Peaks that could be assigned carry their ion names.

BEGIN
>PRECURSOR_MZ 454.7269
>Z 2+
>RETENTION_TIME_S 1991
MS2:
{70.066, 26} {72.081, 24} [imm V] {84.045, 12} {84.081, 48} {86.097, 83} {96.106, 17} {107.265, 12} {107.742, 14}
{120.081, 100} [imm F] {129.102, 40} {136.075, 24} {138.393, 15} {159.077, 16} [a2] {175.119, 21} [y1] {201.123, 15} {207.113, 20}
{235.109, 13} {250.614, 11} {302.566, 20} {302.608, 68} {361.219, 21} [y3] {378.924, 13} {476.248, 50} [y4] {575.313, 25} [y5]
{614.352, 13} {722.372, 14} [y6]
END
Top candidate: ADFVDSVR - 99%
Molecular formula: C39H61N11O14
Calculated monoisotopic mass: 907.4399 Da
Matched intensity: 37%
Cleavages seen: 5 of 7
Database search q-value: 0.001
Taxon: Aspergillus brasiliensis
Precursor neutral mass: 907.439 Da
Residues whose order the peaks leave open: A1-D2, S6-V7

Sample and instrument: The material is from Aspergillus brasiliensis CBS 101740. Proteolysis was carried out with trypsin. Data were collected on Q Exactive HF.